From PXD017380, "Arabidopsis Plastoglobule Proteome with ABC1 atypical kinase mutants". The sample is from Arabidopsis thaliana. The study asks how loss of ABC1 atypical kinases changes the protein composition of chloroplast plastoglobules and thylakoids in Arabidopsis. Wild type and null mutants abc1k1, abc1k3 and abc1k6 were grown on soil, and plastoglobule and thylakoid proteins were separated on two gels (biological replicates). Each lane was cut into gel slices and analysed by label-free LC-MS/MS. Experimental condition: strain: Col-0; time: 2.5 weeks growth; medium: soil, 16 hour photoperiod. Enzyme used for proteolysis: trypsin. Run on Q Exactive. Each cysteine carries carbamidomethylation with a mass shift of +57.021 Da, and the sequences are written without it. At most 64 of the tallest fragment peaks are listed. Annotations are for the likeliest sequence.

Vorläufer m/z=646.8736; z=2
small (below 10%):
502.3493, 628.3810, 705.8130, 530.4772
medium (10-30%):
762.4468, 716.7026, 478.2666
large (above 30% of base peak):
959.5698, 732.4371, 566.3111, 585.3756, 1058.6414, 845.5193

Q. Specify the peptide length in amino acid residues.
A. It has 11 residues.

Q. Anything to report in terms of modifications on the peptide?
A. No, none to report.

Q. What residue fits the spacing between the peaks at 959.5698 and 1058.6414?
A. The residue matching the gap of 99.0716 is valine (V), residue mass 99.0684.

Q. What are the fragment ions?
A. 585.3756 -> y5, 732.4371 -> y6 +F, 845.5193 -> y7 +L, 959.5698 -> y8 +N, 1058.6414 -> y9 +V

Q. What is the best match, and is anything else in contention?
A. SFVNLFPLLSR [0.99]

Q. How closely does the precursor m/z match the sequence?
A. +2.9 ppm, based on a calculated m/z of 646.8717.